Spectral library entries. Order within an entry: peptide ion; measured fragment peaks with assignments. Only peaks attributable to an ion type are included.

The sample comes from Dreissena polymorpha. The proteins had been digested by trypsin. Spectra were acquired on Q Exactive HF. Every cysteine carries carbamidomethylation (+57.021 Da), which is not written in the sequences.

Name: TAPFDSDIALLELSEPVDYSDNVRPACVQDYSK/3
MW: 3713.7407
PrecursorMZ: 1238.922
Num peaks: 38
312.16 22 internal-PVD
356.22 10 internal-LLE
360.16 70 internal-PFD
387.19 8 internal-SDIA
397.21 40 y3
427.26 8 internal-ALLE
447.19 17 internal-PFDS
512.24 13 y4
562.22 100 internal-PFDSD
640.29 10 y5
675.30 27 internal-PFDSDI
677.28 11 internal-PVDYSD
829.37 12 b8-H2O
900.41 14 b9-H2O
901.42 32 y15²⁺
918.42 9 b9
958.93 10 y16²⁺
1013.50 9 b10-H2O
1056.99 88 y18²⁺
1067.48 27 y9
1112.51 14 y19-H2O²⁺
1112.99 10 y19-NH3²⁺
1121.52 14 y19²⁺
1165.03 36 y20²⁺
1221.57 32 y21²⁺
1223.59 17 y10
1277.08 12 y22-H2O²⁺
1286.09 37 y22²⁺
1342.63 37 y23²⁺
1399.17 19 y24²⁺
1434.69 24 y25²⁺
1436.69 33 y12
1638.75 16 y14
1801.83 32 y15
1916.86 16 y16
2095.94 8 y18-NH3
2112.96 47 y18
2329.05 11 y20
Assignment confidence: 99%

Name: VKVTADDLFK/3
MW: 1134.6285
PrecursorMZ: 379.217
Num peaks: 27
84.08 71 immonium K-NH3
86.10 95 immonium L/I
88.04 16 immonium D
120.08 66 immonium F
129.10 100 y1-H2O
130.09 29 y1-NH3
145.10 4 internal-TA-CO
147.11 44 y1
155.12 6 b3-H2O²⁺
173.09 5 internal-TA
173.13 5 internal-VT-CO
201.12 16 internal-VT
210.16 4 b2-H2O
228.17 11 b2
229.12 4 internal-DL
231.06 5 internal-DD
241.16 4 b5-H2O²⁺
294.18 60 y2
302.10 4 internal-ADD
327.24 5 b3
344.15 5 internal-DDL
407.27 17 y3
522.30 14 y4
637.32 13 y5
708.37 4 y6
729.38 4 b7
809.40 5 y7
Assignment confidence: 99%

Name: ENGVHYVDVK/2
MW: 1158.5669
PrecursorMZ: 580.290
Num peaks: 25
84.05 9 immonium E-H2O
84.08 42 immonium K-NH3
102.06 13 a1
110.07 42 immonium H
129.10 100 y1-H2O
130.09 26 y1-NH3
136.08 12 immonium Y
147.11 61 y1
226.08 8 b2-H2O
227.07 3 b2-NH3
228.17 7 y2-H2O
246.18 61 y2
283.10 6 b3-H2O
378.17 3 internal-YVD
460.28 4 y4
515.22 23 internal-HYVD
519.23 12 b5-H2O
537.24 7 b5
623.34 9 y5
672.31 4 a6
682.30 3 b6-H2O
700.30 7 b6
760.41 11 y6
896.39 16 b8-H2O
914.39 10 b8
Assignment confidence: 99%

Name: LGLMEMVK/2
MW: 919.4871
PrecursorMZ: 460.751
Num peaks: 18
72.08 3 immonium V
84.08 7 immonium K-NH3
86.10 100 immonium L/I
104.05 6 immonium M
129.10 8 y1-H2O
130.09 3 y1-NH3
143.12 10 a2
147.11 8 y1
171.11 8 b2
246.18 8 y2
261.09 11 internal-ME
377.22 4 y3
392.13 9 internal-MEM
431.19 5 internal-GLME
488.25 2 y4-H2O
506.26 3 y4
637.30 10 y5
807.40 12 y7
Assignment confidence: 99%